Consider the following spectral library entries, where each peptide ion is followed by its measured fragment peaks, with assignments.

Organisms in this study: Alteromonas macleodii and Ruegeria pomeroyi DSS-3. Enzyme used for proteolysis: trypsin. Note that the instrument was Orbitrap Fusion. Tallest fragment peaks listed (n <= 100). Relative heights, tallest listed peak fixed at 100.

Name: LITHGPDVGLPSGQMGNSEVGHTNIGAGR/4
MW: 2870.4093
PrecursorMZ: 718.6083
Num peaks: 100
157.097 20 int. VG
167.081 7 int. PS-H2O
172.071 6 int. GN
175.119 17 y1
185.092 26 int. PS
186.087 11 int. GQ
195.088 8 int. HG
199.180 8 a2
216.098 10 int. TN
217.082 11 int. SE
224.103 13 int. PSG-H2O
232.140 11 y2
239.114 9 int. TH
242.114 9 int. PSG
259.140 19
273.119 10 int. SGQ
283.103 7
296.135 6 int. THG
303.177 6 y3
342.176 9
347.204 6
360.198 45 y4
370.172 35 int. PSGQ
413.220 9 y8 2+
414.154 6
425.215 7
430.266 6
437.284 5 a4
441.730 10 y9 2+
465.281 10 b4
473.282 14 y5
488.284 8
491.265 8 y10 2+
501.218 7
508.215 6
522.303 18 b5
563.253 6
587.325 27 y6
599.304 8 y12 2+
599.804 10 y12 2+ isotope
617.621 7
617.957 13
618.272 11
618.358 7
619.363 16
623.626 44 y19 3+
656.328 7 y13 2+
664.303 9
665.297 7
675.826 8 y14-H2O 2+
676.329 12 y14-H2O 2+ isotope
684.834 40 y14 2+
688.372 49 y7
720.362 5
731.437 6
732.443 10
734.376 22 b7
741.346 5 y15-H2O 2+
741.840 7 y15-NH3 2+
750.353 29 y15 2+
750.854 30 y15 2+ isotope
777.390 20
802.480 9
803.480 18
805.872 11 y16-NH3 2+
825.434 23 y8
833.454 15 b8
834.387 8 y17-NH3 2+
834.884 9 y17-NH3 2+ isotope
842.893 19 y17 2+
862.483 9 a9
865.431 6 y9-NH3
872.477 8
877.406 7 y18-H2O 2+
877.901 10 y18-NH3 2+
882.453 68 y9
882.901 6
886.409 25 y18 2+
890.472 98 b9
891.898 7
904.484 6
925.925 6 y19-H2O 2+
926.431 12 y19-NH3 2+
930.546 7
931.539 15
932.542 17
934.936 35 y19 2+
975.561 32 a10
981.525 27 y10
985.541 5 b10-H2O
986.545 5 b10-H2O isotope
1002.589 10
1003.559 100 b10
1110.570 10 y11
1111.559 7
1197.597 15 y12
1311.636 5 y13
1312.652 6
1368.660 19 y14
1499.714 10 y15
Confidence in the match: 99%

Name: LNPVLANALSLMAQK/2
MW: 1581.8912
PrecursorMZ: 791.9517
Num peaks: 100
157.133 5
169.097 17
169.133 100
175.118 12
183.112 19
185.128 5
185.164 4
187.071 8
197.128 83
200.102 5
200.139 8 a2
201.123 4
205.097 7
211.107 15 b2-NH3
212.102 6
228.134 71 b2
233.164 59
240.133 4
249.123 4
257.125 5 int. ANA
257.160 8 y2-H2O
258.144 12 y2-NH3
261.159 30
268.167 4
272.158 4 int. ALS
275.171 11 y2
282.181 14
294.144 5
296.197 6
299.170 10 int. LAN
300.152 6
308.159 5 b3-NH3
310.212 44 int. PVL
311.170 18 int. NPV
318.181 30
325.186 24 b3
334.139 10
346.208 33 y3
353.253 4
368.193 5
370.208 9 int. LANA
379.234 10
381.249 16 int. PVLA
396.261 14 a4
397.209 10
398.207 5
403.200 4 int. SLMA
407.228 18 b4-NH3
419.228 10
424.256 23 b4
437.199 18
439.194 6
450.274 6
477.247 31 y4
478.260 16
481.279 4
483.297 5
495.292 10 int. PVLAN
520.314 9 b5-NH3
537.338 5 b5
549.302 8
552.312 7
553.303 5
566.328 9 int. PVLANA
567.272 8
567.778 11
570.336 4
590.331 15 y5
623.258 5
625.261 4
677.363 43 y6
678.381 27 y13 2+
679.412 7
684.334 5
736.343 14
738.346 14
748.437 4
755.375 4
772.404 4
851.372 8
852.378 13
861.486 26 y8
958.498 5 y9-NH3
964.451 4
965.458 10
966.460 11
975.528 45 y9
1029.548 5
1036.493 8
1037.491 8
1046.563 69 y10
1132.548 19
1133.549 52
1134.549 79
1142.620 6 y11-NH3
1159.648 74 y11
1258.715 11 y12
1319.619 13
1320.611 20
1355.770 25 y13
Confidence in the match: 99%

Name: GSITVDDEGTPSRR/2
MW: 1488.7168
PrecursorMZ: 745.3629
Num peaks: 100
152.056 8
158.092 5 y1-NH3
173.128 13 int. SI-CO
175.119 56 y1
192.077 4
197.128 5 int. IT-H2O
201.123 10 int. SI
215.138 10 int. IT
216.081 2
240.134 23 b3-H2O
258.142 8 b3
262.139 8
269.124 2
286.149 2
299.170 5
316.150 5 int. TVD
318.148 12
327.166 6
337.190 17
341.182 30 b4-H2O
342.179 9
348.069 2
359.192 26 b4
369.216 2
372.187 3
373.171 8
379.699 4
392.706 14 y7-H2O 2+
401.712 100 y7 2+
407.229 2
412.252 4
422.240 7
431.178 2 int. TVDD
440.250 12 b5-H2O
450.220 6 y8-H2O 2+
456.260 5
459.226 73 y8 2+
498.279 24 y4-NH3
504.242 5
515.304 13 y4
516.738 7 y9 2+
518.289 9
566.273 6 y10 2+
584.315 6
605.288 3
616.799 12 y11 2+
617.297 14 y11 2+ isotope
628.302 7
646.318 11
656.348 13 y6-NH3
657.341 5
669.409 8
673.372 12 y6
673.838 5
680.865 2
697.401 10
701.434 4
706.338 2
714.850 6
723.354 20
723.853 27
727.349 2
727.858 7
729.385 6
730.371 5
736.364 32 prec-H2O 2+
736.864 52 prec-H2O 2+ isotope
758.391 4
761.345 6
784.419 5
785.396 9 y7-NH3
786.390 5
793.368 5
802.416 18 y7
858.368 4
876.368 3
885.482 4
900.412 11 y8-NH3
917.444 5 y8
918.446 5 y8 isotope
972.440 6
975.435 5 b10
986.521 5
998.431 2
1014.453 4 y9-H2O
1015.444 24 y9-NH3
1032.472 7 y9
1058.467 2
1100.568 9
1113.529 2 y10-H2O
1114.511 13 y10-NH3
1131.530 7 y10
1215.564 12 y11-NH3
1232.575 2 y11
1315.614 7 b13
1316.637 8
1333.617 12
1335.610 5
1343.663 5
1344.662 6
Confidence in the match: 99%

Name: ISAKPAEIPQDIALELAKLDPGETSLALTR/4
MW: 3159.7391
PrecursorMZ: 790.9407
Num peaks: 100
155.081 14
157.133 6
158.100 19
159.092 11
169.097 14
169.133 18
173.092 6
173.128 6 a2
175.119 29 y1
183.113 12 b2-H2O
185.128 19
197.128 21
199.108 6
200.103 15
200.139 30
201.087 16
201.124 17 b2
203.121 56
211.144 7
215.139 10
226.118 38
227.102 9
228.134 13
231.117 19
243.134 15
244.094 12
263.070 18
268.165 10
284.124 14 int. PGE
285.156 12
298.139 25 int. PAE
300.155 7 int. DIA
313.189 9
314.170 22 int. AEI
341.145 88 int. PQD
356.228 6
357.175 5 int. QDI
357.214 6 int. KLD
374.239 16
376.152 24
383.229 10 b4-NH3
389.250 17 y3
411.224 26 int. PAEI
426.236 13 int. KPAE
427.250 14
428.252 16 int. AKLD
435.260 10
454.229 18 int. IPQD
460.287 33 y4
522.788 14 y10 2+
525.264 14 int. PQDIA
539.320 15
560.304 6
573.371 20 y5
575.808 18 b11 2+
583.324 6
611.333 5
632.341 11
660.405 25 y6
673.386 15
679.360 12
697.388 34 b7
700.894 11 y13 2+
736.407 6 y14 2+
755.480 6
761.452 28 y7
767.397 6
783.462 11
792.952 6 y15 2+
793.458 14
798.473 15
810.473 82 b8
850.407 19
854.495 14
857.470 16 y16 2+
869.510 46
880.484 11
894.483 10
914.018 12 y17 2+
914.523 20 y17 2+ isotope
947.504 14
949.537 17 y18 2+
950.033 28 y18 2+ isotope
951.512 6
957.537 10
1006.562 6
1044.567 100 y10
1059.597 20
1098.493 6
1115.585 9
1119.586 13
1121.579 11
1141.623 5
1150.609 18 b11
1159.595 37 y11
1176.650 11
1236.663 12
1272.683 27 y12
1275.100 13
1307.691 6
Confidence in the match: 99%